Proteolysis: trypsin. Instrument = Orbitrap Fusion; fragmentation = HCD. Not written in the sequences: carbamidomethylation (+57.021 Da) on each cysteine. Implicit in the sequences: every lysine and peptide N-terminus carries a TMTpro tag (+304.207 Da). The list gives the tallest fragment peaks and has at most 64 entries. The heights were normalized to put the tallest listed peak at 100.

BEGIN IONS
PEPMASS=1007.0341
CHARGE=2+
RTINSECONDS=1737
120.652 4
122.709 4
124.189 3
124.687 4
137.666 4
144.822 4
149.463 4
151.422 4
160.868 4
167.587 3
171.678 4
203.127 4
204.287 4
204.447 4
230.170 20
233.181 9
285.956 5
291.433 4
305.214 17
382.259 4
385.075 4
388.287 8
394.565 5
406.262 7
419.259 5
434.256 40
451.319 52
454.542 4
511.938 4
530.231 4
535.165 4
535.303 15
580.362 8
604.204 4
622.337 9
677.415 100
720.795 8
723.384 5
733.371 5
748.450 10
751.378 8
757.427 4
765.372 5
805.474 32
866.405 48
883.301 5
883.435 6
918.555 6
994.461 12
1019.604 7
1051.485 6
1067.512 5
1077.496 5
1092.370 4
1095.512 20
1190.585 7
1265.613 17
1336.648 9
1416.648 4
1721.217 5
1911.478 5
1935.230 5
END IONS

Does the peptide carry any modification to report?
Nope.

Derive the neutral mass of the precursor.
It comes to 2012.054 Da, via (m/z − 1.00728) × 2.

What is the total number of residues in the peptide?
It contains 13 residues.

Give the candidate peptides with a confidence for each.
1) ETSEDQTIGAPEK [99%]

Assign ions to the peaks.
cleaved tag: 305.21
a1: 406.26
b1: 434.26
y1: 451.32
b2: 535.30
y2: 580.36
b3: 622.34
y3: 677.42
a4: 723.38
b4-H2O: 733.37
y4: 748.45
b4: 751.38
y5: 805.47
b5: 866.41
y6: 918.56
b6: 994.46
y7: 1019.60
a7: 1067.51
b7-H2O: 1077.50
b7: 1095.51
b8-H2O: 1190.59
b9: 1265.61
b10: 1336.65

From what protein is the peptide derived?
Nuclear autoantigenic sperm protein (Nasp, Q66HD3), residues 274 to 286.

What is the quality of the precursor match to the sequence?
A theoretical m/z of 1007.0352 puts the error at -1.1 ppm.

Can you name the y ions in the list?
y1, y2, y3, y4, y5, y6 and y7.